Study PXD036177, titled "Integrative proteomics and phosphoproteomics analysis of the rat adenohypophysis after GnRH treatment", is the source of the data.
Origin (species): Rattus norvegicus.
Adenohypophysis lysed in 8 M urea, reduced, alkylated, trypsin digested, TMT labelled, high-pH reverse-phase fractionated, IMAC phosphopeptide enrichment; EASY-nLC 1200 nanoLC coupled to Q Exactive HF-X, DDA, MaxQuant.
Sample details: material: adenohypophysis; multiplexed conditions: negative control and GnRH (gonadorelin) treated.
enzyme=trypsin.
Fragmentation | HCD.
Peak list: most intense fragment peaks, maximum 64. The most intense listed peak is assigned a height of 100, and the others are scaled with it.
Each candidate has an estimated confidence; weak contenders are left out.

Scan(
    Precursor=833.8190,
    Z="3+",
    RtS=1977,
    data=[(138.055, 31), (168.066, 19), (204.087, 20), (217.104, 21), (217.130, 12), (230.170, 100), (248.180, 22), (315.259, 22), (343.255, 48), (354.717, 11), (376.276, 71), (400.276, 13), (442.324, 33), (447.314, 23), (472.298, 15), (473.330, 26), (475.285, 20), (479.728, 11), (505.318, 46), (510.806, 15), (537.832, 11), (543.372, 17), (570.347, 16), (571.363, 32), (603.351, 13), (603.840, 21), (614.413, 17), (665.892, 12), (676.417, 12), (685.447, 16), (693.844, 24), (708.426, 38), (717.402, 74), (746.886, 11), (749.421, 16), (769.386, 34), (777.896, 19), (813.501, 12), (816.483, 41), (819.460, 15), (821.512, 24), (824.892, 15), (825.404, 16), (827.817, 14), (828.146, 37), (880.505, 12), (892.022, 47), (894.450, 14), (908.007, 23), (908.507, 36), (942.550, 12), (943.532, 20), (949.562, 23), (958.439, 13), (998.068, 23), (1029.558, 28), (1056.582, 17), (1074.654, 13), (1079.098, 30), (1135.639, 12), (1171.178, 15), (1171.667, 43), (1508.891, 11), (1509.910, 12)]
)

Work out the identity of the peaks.
376.276: y1
505.318: y2
717.402: y4
1074.654: y5
537.832: y5^2+
665.892: y7^2+
908.007: y12^2+
943.532: y13^2+
1029.558: y15^2+
1079.098: y16^2+
343.255: b1
442.324: b2
543.372: b3
614.413: b4
685.447: b5
813.501: b7
942.550: b8
1056.582: b9
892.022: b13^2+
998.068: b15^2+
315.259: a1
827.817: prec-H2O^3+
828.146: prec-NH3^3+
570.347: int(K(+229.16)PD)
230.170: tag ion
908.507: y12^2+ isotope

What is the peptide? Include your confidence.
(+229.16)-IVTAAGAENIQQK(+229.16)PDEK(+229.16)
ID confidence: 99%